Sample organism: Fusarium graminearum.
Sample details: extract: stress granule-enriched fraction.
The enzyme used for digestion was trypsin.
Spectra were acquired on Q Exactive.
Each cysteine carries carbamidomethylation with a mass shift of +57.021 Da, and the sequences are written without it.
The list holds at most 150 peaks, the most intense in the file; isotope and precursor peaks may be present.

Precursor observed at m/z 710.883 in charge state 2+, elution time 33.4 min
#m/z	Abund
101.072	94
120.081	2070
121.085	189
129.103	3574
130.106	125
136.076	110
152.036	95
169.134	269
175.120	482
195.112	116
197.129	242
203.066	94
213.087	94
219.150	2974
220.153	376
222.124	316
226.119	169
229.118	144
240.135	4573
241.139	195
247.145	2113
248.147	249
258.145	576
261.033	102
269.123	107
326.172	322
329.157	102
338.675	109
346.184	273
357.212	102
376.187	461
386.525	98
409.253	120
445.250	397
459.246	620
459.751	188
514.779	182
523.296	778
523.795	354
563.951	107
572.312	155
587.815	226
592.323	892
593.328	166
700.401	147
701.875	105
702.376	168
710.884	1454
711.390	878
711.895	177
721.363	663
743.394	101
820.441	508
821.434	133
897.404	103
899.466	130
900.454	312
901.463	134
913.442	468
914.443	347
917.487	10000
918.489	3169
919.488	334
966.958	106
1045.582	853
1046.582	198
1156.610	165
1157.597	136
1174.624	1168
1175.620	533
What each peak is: y1 at 175.120, y3 at 346.184, y4 at 445.250, y5 at 592.323, y6 at 721.363, y7 at 820.441, y8 at 917.487, y8^2 at 459.246, y9 at 1045.582, y9^2 at 523.296, y10 at 1174.624, y10^2 at 587.815, b2 at 247.145, b3 at 376.187, b6 at 700.401, y3-17 at 329.157, y8-17 at 900.454, y9-17^2 at 514.779, y10-18 at 1156.610, y10-17 at 1157.597, a2 at 219.150, precursor-18^2 at 701.875, precursor-17^2 at 702.376, precursor^2 at 710.884, int(PV-28) at 169.134, int(PV) at 197.129, int(VE) at 229.118, int(EK-18) at 240.135, int(EK) at 258.145, int(PVE) at 326.172, int(VEK) at 357.212, int(PVEFV) at 572.312, imm(F) at 120.081, imm(F) 13C at 121.085, a2 13C at 220.153, int(EK-18) 13C at 241.139, b2 13C at 248.147, y8^2 13C at 459.751, y9^2 13C at 523.795, y5 13C at 593.328, precursor^2 13C at 711.390, precursor^2 13C2 at 711.895, y8-17 13C at 901.463, y8 13C at 918.489, y8 13C2 at 919.488, y9 13C at 1046.582, y10 13C at 1175.620
Plausible peptides:
1) FVEKPVEFVGNR - very high, 99%
Molecular formula: C66H101N17O18; Calculated monoisotopic mass: 1419.7510 Da; Share of listed intensity explained: 86%; Source protein: Mannose-1-phosphate guanyltransferase (MPG1, Q4I1Y5); Position in protein: 160-171; Measured neutral mass: 1419.751 Da